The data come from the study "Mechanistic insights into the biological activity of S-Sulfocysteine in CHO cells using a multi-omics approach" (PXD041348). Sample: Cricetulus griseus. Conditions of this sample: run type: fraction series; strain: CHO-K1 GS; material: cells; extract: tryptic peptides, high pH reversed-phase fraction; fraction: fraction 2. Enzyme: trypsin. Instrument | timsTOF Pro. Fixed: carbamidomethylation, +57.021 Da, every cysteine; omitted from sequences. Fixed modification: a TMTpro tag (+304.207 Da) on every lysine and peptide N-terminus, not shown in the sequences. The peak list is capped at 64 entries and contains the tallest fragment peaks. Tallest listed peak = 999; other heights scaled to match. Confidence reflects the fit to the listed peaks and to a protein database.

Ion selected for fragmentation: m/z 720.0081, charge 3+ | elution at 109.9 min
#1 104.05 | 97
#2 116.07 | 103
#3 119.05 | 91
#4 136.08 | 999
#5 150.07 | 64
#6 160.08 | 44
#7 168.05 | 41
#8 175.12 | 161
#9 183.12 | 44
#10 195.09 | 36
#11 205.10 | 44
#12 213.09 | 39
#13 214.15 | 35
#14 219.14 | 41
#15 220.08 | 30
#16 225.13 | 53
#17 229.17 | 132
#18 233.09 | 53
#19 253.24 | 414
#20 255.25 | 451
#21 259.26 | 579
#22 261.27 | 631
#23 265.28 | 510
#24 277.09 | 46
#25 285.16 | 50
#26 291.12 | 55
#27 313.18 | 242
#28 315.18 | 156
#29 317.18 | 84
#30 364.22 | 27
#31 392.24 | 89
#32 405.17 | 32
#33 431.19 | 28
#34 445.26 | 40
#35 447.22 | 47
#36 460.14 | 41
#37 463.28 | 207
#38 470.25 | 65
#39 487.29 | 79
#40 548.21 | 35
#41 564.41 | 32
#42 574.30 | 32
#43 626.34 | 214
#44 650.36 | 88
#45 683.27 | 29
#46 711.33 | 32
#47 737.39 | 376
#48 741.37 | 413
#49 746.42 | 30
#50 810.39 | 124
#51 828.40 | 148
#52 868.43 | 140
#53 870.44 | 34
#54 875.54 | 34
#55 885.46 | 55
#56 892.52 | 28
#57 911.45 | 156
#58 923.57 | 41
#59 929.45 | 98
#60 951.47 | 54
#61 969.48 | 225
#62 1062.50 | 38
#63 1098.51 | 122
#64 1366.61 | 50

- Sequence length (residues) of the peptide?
  It contains 16 residues.

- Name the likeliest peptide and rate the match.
  SAYDSTMETMSYAQIR
Assignment confidence: 99%
Competing matches: none in contention

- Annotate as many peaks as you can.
  136.08: imm(Y), 741.37: b4, 737.39: y6, 313.18: int AQI, 969.48: y8, 626.34: b3, 463.28: b2, 175.12: y1, 911.45: b6-H2O, 828.40: b5, 868.43: y7, 810.39: b5-H2O, 1098.51: y9, 929.45: b6, 104.05: imm(M), 392.24: b1, 650.36: y5, 487.29: y4, 951.47: y8-H2O, 233.09: int TM, 205.10: int TM-CO, 445.26: b2-H2O

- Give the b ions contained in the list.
  b1, b2, b3, b4, b5 and b6.

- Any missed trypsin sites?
  There are none.

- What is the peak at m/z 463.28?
  m/z 463.28 is assigned as b2, that is, the first 2 residues (SA), charge 1+.

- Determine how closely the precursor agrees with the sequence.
  The error is -0.8 ppm, given a calculated m/z of 720.0087.